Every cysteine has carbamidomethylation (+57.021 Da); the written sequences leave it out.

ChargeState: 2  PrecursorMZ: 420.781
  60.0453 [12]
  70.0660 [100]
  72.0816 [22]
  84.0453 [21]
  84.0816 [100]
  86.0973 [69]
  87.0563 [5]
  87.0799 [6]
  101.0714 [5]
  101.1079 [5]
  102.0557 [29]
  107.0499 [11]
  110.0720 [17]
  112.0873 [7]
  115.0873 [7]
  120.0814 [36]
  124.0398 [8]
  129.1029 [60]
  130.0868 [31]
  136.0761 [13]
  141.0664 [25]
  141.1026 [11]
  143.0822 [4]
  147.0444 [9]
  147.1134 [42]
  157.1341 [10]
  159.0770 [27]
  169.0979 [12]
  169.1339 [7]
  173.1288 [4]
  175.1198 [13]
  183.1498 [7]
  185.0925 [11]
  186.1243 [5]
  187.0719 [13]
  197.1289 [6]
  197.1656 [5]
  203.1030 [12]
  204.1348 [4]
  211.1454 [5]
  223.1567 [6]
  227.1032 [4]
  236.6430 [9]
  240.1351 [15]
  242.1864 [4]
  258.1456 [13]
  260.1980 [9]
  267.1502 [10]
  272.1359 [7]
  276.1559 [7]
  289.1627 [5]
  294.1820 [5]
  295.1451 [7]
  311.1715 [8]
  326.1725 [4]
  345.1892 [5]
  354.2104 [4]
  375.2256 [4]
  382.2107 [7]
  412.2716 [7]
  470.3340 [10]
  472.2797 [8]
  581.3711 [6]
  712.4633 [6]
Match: KLEPILK
Estimated confidence: 0.95
Modifications: none | Elemental formula: C40H73N9O10 | Calculated mass: 839.5480 Da | Bonds covered: 5 of 6 | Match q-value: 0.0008 | Precursor neutral mass: 839.547 Da | Stretches of unproven order: P4-I5
Assigned peaks: 147.1134 -> y1 | 260.1980 -> y2 | 470.3340 -> y4 | 712.4633 -> y6 | 242.1864 -> b2 | 581.3711 -> b5 | 129.1029 -> y1-H2O | 130.0868 -> y1-NH3 | 101.1079 -> a1 | 412.2716 -> prec-NH3++ | 70.0660 -> Imm-P | 84.0453 -> Imm-E-H2O | 84.0816 -> Imm-K-NH3 | 86.0973 -> Imm-L/I | 102.0557 -> Imm-E

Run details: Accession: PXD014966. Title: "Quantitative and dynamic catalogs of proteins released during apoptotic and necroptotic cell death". In terms of species, the sample is from Homo sapiens. The study maps proteins released by human myeloid cells undergoing TNF-induced apoptosis or necroptosis using label-free proteomics in time-course experiments. These runs are total proteomes of cells treated with vehicle, a caspase inhibitor, or TNF plus a SMAC mimetic for 1 to 7 hours. Experimental condition: time: 7 h; method: label-free. Protease: trypsin. The fragmentation method was HCD.